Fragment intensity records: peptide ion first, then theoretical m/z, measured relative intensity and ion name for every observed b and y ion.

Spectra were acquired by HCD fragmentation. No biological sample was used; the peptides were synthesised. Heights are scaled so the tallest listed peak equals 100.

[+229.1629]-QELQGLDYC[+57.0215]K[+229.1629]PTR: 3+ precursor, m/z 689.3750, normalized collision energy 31
527.289 ... 100 <y_6^2>
1013.547 ... 43 <b_7>
847.453 ... 17 <b_10^2>
854.948 ... 12 <y_12^2>
946.503 ... 12 <b_12^2>
790.427 ... 10 <y_11^2>
487.271 ... 9 <b_2>
175.119 ... 7 <y_1>
358.229 ... 7 <b_1>
600.355 ... 7 <b_3>
785.435 ... 7 <b_5>
373.219 ... 6 <y_3>
669.856 ... 6 <y_9^2>
728.414 ... 6 <b_4>
584.803 ... 4 <y_7^2>
733.885 ... 4 <y_10^2>
898.520 ... 4 <b_6>
1053.571 ... 3 <y_6>
1168.598 ... 3 <y_7>
365.742 ... 1 <y_4^2>
445.758 ... 1 <y_5^2>
730.477 ... 1 <y_4>
890.508 ... 1 <y_5>
1338.704 ... 1 <y_9>

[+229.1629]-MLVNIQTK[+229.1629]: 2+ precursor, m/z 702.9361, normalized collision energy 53
361.211 ... 100 <b_1>
474.295 ... 50 <b_2>
573.363 ... 18 <b_3>
687.406 ... 14 <b_4>
376.276 ... 12 <y_1>
477.323 ... 9 <y_2>
605.382 ... 3 <y_3>
718.466 ... 1 <y_4>

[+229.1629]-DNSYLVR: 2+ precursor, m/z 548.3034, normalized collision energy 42
175.119 ... 100 <y_1>
709.335 ... 81 <b_4>
546.272 ... 69 <b_3>
751.410 ... 39 <y_6>
822.419 ... 36 <b_5>
345.197 ... 21 <b_1>
459.240 ... 14 <b_2>
274.187 ... 10 <y_2>
387.271 ... 5 <y_3>
550.335 ... 5 <y_4>
637.367 ... 5 <y_5>

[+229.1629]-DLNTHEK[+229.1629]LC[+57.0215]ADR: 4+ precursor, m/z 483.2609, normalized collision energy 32
560.803 ... 100 <y_7^2>
496.281 ... 48 <y_6^2>
629.332 ... 41 <y_8^2>
572.324 ... 32 <b_3>
673.372 ... 28 <b_4>
175.119 ... 25 <y_1>
419.891 ... 25 <y_8^3>
585.975 ... 23 <b_11^3>
432.915 ... 17 <b_7^3>
458.281 ... 15 <b_2>
470.240 ... 15 <b_6^2>
345.197 ... 14 <b_1>
521.214 ... 13 <y_4>
405.719 ... 12 <b_5^2>
634.298 ... 12 <y_5>
470.610 ... 9 <b_8^3>
453.573 ... 8 <y_9^3>
679.856 ... 7 <y_9^2>
361.183 ... 6 <y_3>
523.953 ... 6 <b_9^3>
529.282 ... 6 <y_11^3>
374.204 ... 2 <y_7^3>
491.587 ... 2 <y_10^3>
547.633 ... 2 <b_10^3>
736.878 ... 2 <y_10^2>
648.869 ... 1 <b_7^2>

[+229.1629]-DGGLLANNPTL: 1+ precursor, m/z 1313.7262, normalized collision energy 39
572.324 ... 100 <b_4>
459.240 ... 64 <b_3>
685.408 ... 64 <b_5>
756.445 ... 30 <b_6>
345.197 ... 25 <b_1>
870.488 ... 25 <b_7>
984.531 ... 13 <b_8>
402.219 ... 11 <b_2>
330.202 ... 7 <y_3>
233.150 ... 4 <y_2>

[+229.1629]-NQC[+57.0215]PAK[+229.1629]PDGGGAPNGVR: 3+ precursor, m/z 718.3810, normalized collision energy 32
685.369 ... 100 <b_8^2>
579.329 ... 90 <b_6^2>
784.406 ... 68 <y_9>
996.486 ... 47 <y_11>
761.420 ... 25 <y_14^2>
806.419 ... 23 <b_12^2>
990.012 ... 17 <b_16^2>
175.119 ... 14 <y_1>
632.302 ... 14 <b_3>
940.478 ... 12 <b_15^2>
677.375 ... 9 <y_12^2>
841.436 ... 9 <y_15^2>
344.213 ... 8 <b_1>
472.272 ... 7 <b_2>
905.465 ... 7 <y_16^2>
542.305 ... 5 <y_5>
770.901 ... 5 <b_11^2>
911.967 ... 5 <b_14^2>
800.392 ... 4 <b_5>
899.433 ... 4 <y_10>
331.209 ... 2 <y_3>
498.746 ... 2 <y_11^2>
627.855 ... 2 <b_7^2>
670.363 ... 2 <y_7>
727.385 ... 2 <y_8>
742.390 ... 2 <b_10^2>
1157.650 ... 2 <b_6>
713.879 ... 1 <b_9^2>
1521.833 ... 1 <y_14>

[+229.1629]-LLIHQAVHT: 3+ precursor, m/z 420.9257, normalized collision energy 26
453.292 ... 100 <b_6^2>
569.422 ... 72 <b_3>
417.774 ... 64 <b_5^2>
456.338 ... 59 <b_2>
502.826 ... 42 <b_7^2>
353.744 ... 25 <b_4^2>
257.124 ... 21 <y_2>
346.677 ... 15 <y_6^2>
120.066 ... 14 <y_1>
343.254 ... 12 <b_1>
427.230 ... 12 <y_4>
555.289 ... 12 <y_5>
706.481 ... 11 <b_4>
692.347 ... 6 <y_6>
356.193 ... 4 <y_3>
571.356 ... 4 <b_8^2>
1004.645 ... 4 <b_7>
905.577 ... 2 <b_6>